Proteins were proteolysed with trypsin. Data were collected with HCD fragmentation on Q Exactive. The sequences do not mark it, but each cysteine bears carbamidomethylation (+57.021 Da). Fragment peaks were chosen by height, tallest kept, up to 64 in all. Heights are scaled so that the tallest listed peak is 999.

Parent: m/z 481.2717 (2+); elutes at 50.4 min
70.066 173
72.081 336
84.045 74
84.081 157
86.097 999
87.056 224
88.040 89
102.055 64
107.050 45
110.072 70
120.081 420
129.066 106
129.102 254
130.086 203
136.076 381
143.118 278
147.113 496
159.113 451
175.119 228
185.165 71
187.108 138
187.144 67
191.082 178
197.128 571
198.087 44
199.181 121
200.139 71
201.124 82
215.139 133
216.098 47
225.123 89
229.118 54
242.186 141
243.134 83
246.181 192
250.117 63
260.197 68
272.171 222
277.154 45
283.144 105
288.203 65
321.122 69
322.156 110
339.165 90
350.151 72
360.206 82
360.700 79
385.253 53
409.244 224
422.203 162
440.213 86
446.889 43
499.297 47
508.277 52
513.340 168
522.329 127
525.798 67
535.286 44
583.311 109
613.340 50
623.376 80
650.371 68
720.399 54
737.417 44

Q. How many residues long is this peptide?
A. 8 residues in total.

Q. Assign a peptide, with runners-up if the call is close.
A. (pyro)-QINTLYVK
Confidence: very high

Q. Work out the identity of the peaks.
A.
* 72.081 = Imm-V
* 84.045 = a1
* 84.081 = Imm-K-NH3
* 86.097 = Imm-L/I
* 87.056 = Imm-N
* 129.102 = y1-H2O
* 130.086 = y1-NH3
* 136.076 = Imm-Y
* 147.113 = y1
* 187.144 = int TL-CO
* 197.128 = a2
* 198.087 = int NT-H2O
* 215.139 = int TL
* 216.098 = int NT
* 225.123 = b2
* 246.181 = y2
* 277.154 = int LY
* 339.165 = b3
* 360.206 = y6-H2O++
* 360.700 = y6-NH3++
* 409.244 = y3
* 422.203 = b4-H2O
* 440.213 = b4
* 522.329 = y4
* 535.286 = b5-H2O
* 623.376 = y5
* 720.399 = y6-NH3
* 737.417 = y6